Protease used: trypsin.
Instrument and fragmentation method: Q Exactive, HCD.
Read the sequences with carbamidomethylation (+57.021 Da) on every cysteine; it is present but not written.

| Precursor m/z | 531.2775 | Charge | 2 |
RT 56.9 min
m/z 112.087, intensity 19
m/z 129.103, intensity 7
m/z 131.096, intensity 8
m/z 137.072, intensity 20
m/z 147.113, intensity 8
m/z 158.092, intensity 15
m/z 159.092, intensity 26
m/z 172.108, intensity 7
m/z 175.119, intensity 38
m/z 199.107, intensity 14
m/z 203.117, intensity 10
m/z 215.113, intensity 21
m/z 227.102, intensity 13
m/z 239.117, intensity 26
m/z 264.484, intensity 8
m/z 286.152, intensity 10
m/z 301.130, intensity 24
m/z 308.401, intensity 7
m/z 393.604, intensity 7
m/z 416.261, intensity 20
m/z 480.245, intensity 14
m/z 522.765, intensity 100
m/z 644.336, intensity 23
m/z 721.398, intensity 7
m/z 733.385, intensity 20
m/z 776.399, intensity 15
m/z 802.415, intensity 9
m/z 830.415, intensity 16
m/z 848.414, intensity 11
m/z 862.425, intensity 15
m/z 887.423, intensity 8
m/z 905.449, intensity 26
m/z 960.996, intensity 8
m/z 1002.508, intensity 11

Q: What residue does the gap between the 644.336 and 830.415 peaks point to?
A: The gap comes to 186.079. The residue that fits is tryptophan (W), residue mass 186.079.

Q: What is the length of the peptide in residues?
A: The peptide is 9 residues long.

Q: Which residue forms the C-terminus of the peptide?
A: R (arginine).

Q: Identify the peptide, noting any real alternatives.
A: {"RESASLWGR": "99%"}

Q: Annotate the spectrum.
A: 175.119 y1, 776.399 y7, 905.449 y8, 286.152 b2, 644.336 b6, 830.415 b7, 158.092 y1-NH3, 215.113 y2-NH3, 802.415 a7, 522.765 p-NH3²⁺, 112.087 imm R-NH3, 159.092 imm W

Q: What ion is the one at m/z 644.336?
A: The ion at m/z 644.336 is b6, corresponding to the first 6 residues (RESASL), charge 1+.